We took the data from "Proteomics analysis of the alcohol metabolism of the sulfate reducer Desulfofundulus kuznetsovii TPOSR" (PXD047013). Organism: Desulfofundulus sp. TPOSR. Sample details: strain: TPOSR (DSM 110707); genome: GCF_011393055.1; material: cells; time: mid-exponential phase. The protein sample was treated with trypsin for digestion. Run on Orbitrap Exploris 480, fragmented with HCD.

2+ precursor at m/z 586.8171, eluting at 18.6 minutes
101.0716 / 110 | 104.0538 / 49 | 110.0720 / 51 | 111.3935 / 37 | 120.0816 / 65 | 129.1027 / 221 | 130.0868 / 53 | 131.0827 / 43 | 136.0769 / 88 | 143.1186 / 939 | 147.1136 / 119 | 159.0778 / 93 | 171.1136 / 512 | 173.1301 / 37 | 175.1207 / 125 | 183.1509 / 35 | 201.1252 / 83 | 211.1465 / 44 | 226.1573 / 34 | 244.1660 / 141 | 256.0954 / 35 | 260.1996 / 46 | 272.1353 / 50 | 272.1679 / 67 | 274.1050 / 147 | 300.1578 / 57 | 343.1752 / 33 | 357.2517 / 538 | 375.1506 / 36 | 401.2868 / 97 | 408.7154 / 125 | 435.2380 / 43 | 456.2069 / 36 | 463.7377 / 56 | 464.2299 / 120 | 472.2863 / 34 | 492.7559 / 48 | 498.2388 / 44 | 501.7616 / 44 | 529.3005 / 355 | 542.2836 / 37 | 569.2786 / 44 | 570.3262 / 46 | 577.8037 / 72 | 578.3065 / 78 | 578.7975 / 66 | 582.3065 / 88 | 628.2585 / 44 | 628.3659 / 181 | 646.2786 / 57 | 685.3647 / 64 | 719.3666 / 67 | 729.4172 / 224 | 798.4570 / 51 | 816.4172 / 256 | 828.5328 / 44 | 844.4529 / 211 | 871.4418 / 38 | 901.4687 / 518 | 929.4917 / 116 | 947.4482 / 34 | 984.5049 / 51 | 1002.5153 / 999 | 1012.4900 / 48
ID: AVTGDTVGDPLK - secure, 99%
Modifications: none; Theoretical neutral mass: 1171.6085 Da; Mass error: +9.5 ppm; Matched intensity: 71%; Bonds covered: 9 of 11; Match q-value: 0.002; From protein: K(+)-insensitive pyrophosphate-energized proton pump (hppA, A0A1M6C5N9); Residues: 630-641; Measured neutral mass: 1171.620 Da; Residues whose order the peaks leave open: A1-V2, G8-D9
What each peak is: {"y1": 147.1136, "y2": 260.1996, "y3": 357.2517, "y5": 529.3005, "y6": 628.3659, "y7": 729.4172, "y8": 844.4529, "y9": 901.4687, "y10": 1002.5153, "y10(2+)": 501.7616, "b2": 171.1136, "y1-H2O": 129.1027, "y1-NH3": 130.0868, "y10-H2O": 984.5049, "y10-H2O(2+)": 492.7559, "a2": 143.1186, "a3": 244.1660, "p-H2O(2+)": 577.8037, "p-NH3(2+)": 578.3065, "TG-CO internal": 131.0827, "TG internal": 159.0778, "VT-CO internal": 173.1301, "PL-CO internal": 183.1509, "VT internal": 201.1252, "PL internal": 211.1465, "TGD-H2O internal": 256.0954, "TGD internal": 274.1050, "TGDT internal": 375.1506}